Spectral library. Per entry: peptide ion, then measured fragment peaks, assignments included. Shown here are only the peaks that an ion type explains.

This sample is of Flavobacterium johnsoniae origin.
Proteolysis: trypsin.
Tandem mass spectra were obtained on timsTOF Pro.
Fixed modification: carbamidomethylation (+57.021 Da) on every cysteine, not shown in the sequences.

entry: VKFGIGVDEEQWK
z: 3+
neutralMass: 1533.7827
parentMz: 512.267
mass: [333.191,374.119,443.241,444.228,461.249,572.281,590.296,602.366,701.325,719.338,816.353,817.345,834.363,933.431,945.501,990.456]
intensity: [18.37,5.78,6.97,10.52,14.34,18.98,25.24,39.53,14.71,25.59,4.77,17.24,100.00,3.58,4.64,12.43]
annotation: ["y2","internal DEE","y3-H2O","y3-NH3","y3","y4-H2O","y4","b6","y5-H2O","y5","y6-H2O","y6-NH3","y6","y7","b9","y8"]
Assignment confidence: 99%

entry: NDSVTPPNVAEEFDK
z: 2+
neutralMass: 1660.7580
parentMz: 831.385
mass: [230.078,299.101,398.167,408.226,409.216,416.176,499.217,517.227,524.749,614.288,667.297,738.343,951.448,1048.494,1127.549,1145.547,1246.596,1345.645,1661.764]
intensity: [2.93,9.97,15.04,1.23,2.22,4.77,10.11,24.77,1.50,2.99,2.35,4.90,1.94,6.54,1.14,100.00,43.41,3.00,16.36]
annotation: ["b2","b3-H2O","b4-H2O","internal PPNV","y3","b4","b5-H2O","b5","y9++","b6","y5","y6","y8","y9","y10-H2O","y10","y11","y12","precursor"]
Assignment confidence: 99%

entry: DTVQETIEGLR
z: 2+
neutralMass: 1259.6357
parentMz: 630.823
mass: [228.135,298.141,316.147,345.224,444.209,473.253,474.266,514.272,545.257,570.330,573.251,587.353,621.820,670.389,674.301,688.402,799.437,817.443,927.485,928.476,945.501,1044.581]
intensity: [3.94,9.77,5.44,14.26,6.95,4.14,25.61,7.95,6.91,4.79,10.18,24.29,12.84,5.83,14.55,66.60,3.77,100.00,22.63,17.71,78.27,13.49]
annotation: ["internal VQ","b3-H2O","b3","y3","b4","y8++","y4","y9-NH3++","a5","y5-NH3","b5","y5","precursor-H2O++","y6-H2O","b6","y6","y7-H2O","y7","y8-H2O","y8-NH3","y8","y9"]
Assignment confidence: 99%

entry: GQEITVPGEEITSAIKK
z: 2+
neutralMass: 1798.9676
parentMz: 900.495
mass: [298.100,315.129,326.172,344.183,383.195,411.188,428.215,459.329,501.269,511.254,526.255,529.264,546.360,600.336,610.320,628.329,647.408,760.494,889.536,1018.578,1075.603,1154.644,1172.656,1271.718,1372.773,1485.863,1614.897,1799.980]
intensity: [1.54,10.60,2.26,1.32,1.10,1.40,5.76,1.07,2.43,7.07,1.57,9.38,1.50,5.98,22.62,17.91,2.15,2.02,2.35,1.02,2.47,1.72,72.31,9.11,11.57,4.03,4.87,100.00]
annotation: ["b3-NH3","b3","internal EIT-H2O","internal EIT","internal VPGE","b4-NH3","b4","y4","a5","b5-H2O","internal PGEEI","b5","y5","a6","b6-H2O","b6","y6","y7","y8","y9","y10","y11-H2O","y11","y12","y13","y14","y15","precursor"]
Assignment confidence: 99%